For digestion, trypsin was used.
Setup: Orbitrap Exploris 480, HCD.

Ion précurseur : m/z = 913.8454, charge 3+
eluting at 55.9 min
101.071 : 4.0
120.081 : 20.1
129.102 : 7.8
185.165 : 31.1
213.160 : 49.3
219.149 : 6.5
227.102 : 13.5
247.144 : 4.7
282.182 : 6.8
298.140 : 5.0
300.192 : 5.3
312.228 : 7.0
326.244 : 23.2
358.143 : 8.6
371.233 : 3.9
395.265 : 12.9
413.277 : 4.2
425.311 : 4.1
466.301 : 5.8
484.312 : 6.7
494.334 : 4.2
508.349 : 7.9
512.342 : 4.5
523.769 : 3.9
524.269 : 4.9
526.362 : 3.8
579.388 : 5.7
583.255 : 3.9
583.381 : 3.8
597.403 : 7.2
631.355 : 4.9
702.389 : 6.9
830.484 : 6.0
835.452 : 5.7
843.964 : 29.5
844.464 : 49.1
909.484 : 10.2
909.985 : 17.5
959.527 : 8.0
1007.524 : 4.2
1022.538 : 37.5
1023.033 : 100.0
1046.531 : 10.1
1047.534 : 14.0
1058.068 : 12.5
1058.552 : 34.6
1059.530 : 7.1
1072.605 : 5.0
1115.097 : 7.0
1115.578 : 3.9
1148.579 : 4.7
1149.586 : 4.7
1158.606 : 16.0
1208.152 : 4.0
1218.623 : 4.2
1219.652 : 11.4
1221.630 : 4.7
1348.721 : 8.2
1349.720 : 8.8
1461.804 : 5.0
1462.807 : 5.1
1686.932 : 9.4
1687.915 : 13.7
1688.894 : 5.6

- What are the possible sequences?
  VLLVSLAPEMPGAIEFIEKATANGIR
P(correct): 99%
Alternative assignments: none

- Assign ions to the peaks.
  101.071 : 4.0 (unknown)
120.081 : 20.1 (imm. F)
129.102 : 7.8 (unknown)
185.165 : 31.1 (a2)
213.160 : 49.3 (b2)
219.149 : 6.5 (unknown)
227.102 : 13.5 (unknown)
247.144 : 4.7 (unknown)
282.182 : 6.8 (int LAP)
298.140 : 5.0 (int APE)
300.192 : 5.3 (int LVS)
312.228 : 7.0 (unknown)
326.244 : 23.2 (b3)
358.143 : 8.6 (int PEM)
371.233 : 3.9 (unknown)
395.265 : 12.9 (unknown)
413.277 : 4.2 (int LLVS)
425.311 : 4.1 (b4)
466.301 : 5.8 (unknown)
484.312 : 6.7 (unknown)
494.334 : 4.2 (b5-H2O)
508.349 : 7.9 (unknown)
512.342 : 4.5 (b5)
523.769 : 3.9 (unknown)
524.269 : 4.9 (unknown)
526.362 : 3.8 (unknown)
579.388 : 5.7 (unknown)
583.255 : 3.9 (int PEMPGA)
583.381 : 3.8 (unknown)
597.403 : 7.2 (unknown)
631.355 : 4.9 (y6)
702.389 : 6.9 (y7)
830.484 : 6.0 (y8)
835.452 : 5.7 (y16-NH3(2+))
843.964 : 29.5 (y16(2+))
844.464 : 49.1 (y16(2+) iso1)
909.484 : 10.2 (y17(2+))
909.985 : 17.5 (y17(2+) iso1)
959.527 : 8.0 (y9)
1007.524 : 4.2 (unknown)
1022.538 : 37.5 (y19(2+))
1023.033 : 100.0 (unknown)
1046.531 : 10.1 (unknown)
1047.534 : 14.0 (unknown)
1058.068 : 12.5 (unknown)
1058.552 : 34.6 (unknown)
1059.530 : 7.1 (unknown)
1072.605 : 5.0 (y10)
1115.097 : 7.0 (unknown)
1115.578 : 3.9 (unknown)
1148.579 : 4.7 (unknown)
1149.586 : 4.7 (y22-NH3(2+))
1158.606 : 16.0 (unknown)
1208.152 : 4.0 (unknown)
1218.623 : 4.2 (unknown)
1219.652 : 11.4 (unknown)
1221.630 : 4.7 (unknown)
1348.721 : 8.2 (y12)
1349.720 : 8.8 (y12 iso1)
1461.804 : 5.0 (y13)
1462.807 : 5.1 (y13 iso1)
1686.932 : 9.4 (y16)
1687.915 : 13.7 (unknown)
1688.894 : 5.6 (unknown)

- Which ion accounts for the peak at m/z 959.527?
  m/z 959.527 represents y9, namely the last 9 residues (EKATANGIR), charge 1+.